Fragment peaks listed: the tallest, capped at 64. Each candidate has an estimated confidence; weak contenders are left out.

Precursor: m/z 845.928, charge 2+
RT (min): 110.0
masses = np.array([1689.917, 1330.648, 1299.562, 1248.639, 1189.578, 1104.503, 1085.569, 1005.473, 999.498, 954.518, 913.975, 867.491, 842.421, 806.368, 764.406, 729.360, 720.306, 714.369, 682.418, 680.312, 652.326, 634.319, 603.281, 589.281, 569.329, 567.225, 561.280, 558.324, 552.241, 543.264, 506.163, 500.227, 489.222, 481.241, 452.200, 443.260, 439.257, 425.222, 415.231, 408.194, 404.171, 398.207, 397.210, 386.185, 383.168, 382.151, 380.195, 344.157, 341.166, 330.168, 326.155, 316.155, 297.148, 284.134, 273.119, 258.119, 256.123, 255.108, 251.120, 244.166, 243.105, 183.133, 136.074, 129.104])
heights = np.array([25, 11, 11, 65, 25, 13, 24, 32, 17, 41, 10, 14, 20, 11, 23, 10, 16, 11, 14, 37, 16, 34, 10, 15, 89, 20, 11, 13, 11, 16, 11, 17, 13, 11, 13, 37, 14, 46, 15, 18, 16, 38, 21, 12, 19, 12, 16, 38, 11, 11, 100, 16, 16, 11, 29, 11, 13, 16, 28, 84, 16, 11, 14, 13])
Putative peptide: AGNTVYMSGQIPLDPK, 0.99
Elemental formula: C74H119N19O24S
Theoretical neutral mass: 1689.8396 Da
Neutral mass: 1689.841 Da
Fragment annotation: 244.166 [y2], 569.329 [y5], 682.418 [y6], 867.491 [y8], 954.518 [y9], 1085.569 [y10], 1248.639 [y11], 243.105 [b3], 344.157 [b4], 129.104 [y1-H2O], 1330.648 [y12-NH3], 425.222 [b5-H2O], 720.306 [b7-NH3], 1104.503 [b11-H2O], 255.108 [int(GNT-H2O)], 273.119 [int(GNT)], 439.257 [int(IPLD)], 136.074 [immonium Y]

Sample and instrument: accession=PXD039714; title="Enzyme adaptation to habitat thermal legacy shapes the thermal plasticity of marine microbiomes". Sample conditions: organism: marine sediment microbial community; material: marine sediment proteome. Peptides were generated by digestion with trypsin. Acquired on TripleTOF 5600.